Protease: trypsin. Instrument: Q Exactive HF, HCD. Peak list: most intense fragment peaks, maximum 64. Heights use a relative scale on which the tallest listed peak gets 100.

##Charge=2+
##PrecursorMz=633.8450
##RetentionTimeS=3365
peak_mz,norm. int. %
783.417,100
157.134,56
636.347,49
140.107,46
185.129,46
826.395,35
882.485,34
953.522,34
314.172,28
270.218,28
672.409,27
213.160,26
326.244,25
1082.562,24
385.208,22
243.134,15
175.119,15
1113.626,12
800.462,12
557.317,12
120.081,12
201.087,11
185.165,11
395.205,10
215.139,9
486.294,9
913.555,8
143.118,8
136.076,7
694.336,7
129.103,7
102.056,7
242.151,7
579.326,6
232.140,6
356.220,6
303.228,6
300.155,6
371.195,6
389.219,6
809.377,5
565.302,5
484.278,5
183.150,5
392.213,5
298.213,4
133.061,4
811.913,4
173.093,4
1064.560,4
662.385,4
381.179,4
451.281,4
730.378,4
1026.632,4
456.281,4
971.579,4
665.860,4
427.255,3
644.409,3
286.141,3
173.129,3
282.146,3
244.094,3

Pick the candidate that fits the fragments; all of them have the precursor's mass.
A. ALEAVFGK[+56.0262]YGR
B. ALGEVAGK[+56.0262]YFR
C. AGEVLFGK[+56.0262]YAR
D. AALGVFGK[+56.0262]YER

Choice A, ALEAVFGK[+56.0262]YGR. Matched b and y ion counts: 14 for A, 5 for B, 1 for C and 2 for D.

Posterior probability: 0.90
Assigned peaks:
- imm(E), 102.06
- imm(F), 120.08
- imm(Y), 136.08
- a2, 157.13
- internal-EA-28, 173.09
- y1, 175.12
- b2, 185.13
- internal-EA, 201.09
- internal-LE-28, 215.14
- y2, 232.14
- internal-GK[+56.0262], 242.15
- internal-LE, 243.13
- internal-EAV-18, 282.15
- internal-EAV, 300.16
- b3, 314.17
- b4, 385.21
- internal-FGK[+56.0262], 389.22
- y6^2, 392.21
- y3, 395.21
- a5, 456.28
- b5, 484.28
- y4, 579.33
- y5, 636.35
- y6, 783.42
- y7, 882.49
- y8, 953.52
- y9-18, 1064.56
- y9, 1082.56